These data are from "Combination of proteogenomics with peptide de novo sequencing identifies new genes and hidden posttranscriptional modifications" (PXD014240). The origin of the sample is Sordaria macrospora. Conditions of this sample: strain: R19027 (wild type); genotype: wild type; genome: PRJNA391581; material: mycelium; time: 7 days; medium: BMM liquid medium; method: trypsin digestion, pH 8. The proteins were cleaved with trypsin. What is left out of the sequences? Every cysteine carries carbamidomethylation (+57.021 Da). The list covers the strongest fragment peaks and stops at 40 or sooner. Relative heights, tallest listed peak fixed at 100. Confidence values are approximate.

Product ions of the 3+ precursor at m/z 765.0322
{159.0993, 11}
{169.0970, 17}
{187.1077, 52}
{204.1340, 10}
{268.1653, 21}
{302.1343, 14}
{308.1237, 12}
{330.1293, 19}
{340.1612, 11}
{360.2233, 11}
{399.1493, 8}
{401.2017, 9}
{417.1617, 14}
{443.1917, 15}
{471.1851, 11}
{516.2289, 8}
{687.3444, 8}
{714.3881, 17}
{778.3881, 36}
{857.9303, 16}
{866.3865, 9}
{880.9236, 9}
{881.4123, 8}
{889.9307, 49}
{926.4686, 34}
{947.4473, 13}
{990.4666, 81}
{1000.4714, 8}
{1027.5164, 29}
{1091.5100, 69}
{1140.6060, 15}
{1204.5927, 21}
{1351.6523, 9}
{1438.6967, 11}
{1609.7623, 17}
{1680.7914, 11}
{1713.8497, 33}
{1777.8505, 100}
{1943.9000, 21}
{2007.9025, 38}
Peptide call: VSVDDPAGNSFITPDM[+15.9949]RDGVGK
Match confidence: firm, 99%
Alternative assignments: nothing close
Modified residues: oxidation on M16; Monoisotopic mass: 2292.0692 Da; Precursor mass error: +2.4 ppm; Intensity explained: 82%; Bond coverage: 14 of 21; Taxon: Sordaria macrospora; Order taken from the database: V1-S2, G8-N9, P14-D15, M16-D18, G19-V20, G21-K22
Assigned peaks:
mz,ion
169.0970,b2-H2O
187.1077,b2
204.1340,y2
268.1653,b3-H2O
302.1343,internal SVD
330.1293,internal VDD
340.1612,internal PAGN
360.2233,y4
399.1493,internal DDPA
401.2017,b4
417.1617,internal SVDD
516.2289,b5
714.3881,y7-CH4SO
778.3881,y7
880.9236,y17-NH3^2
926.4686,y9-CH4SO
990.4666,y9
1027.5164,y10-CH4SO
1091.5100,y10
1140.6060,y11-CH4SO
1204.5927,y11
1351.6523,y12
1438.6967,y13
1609.7623,y15
1680.7914,y16
1713.8497,y17-CH4SO
1777.8505,y17
1943.9000,y19-CH4SO
2007.9025,y19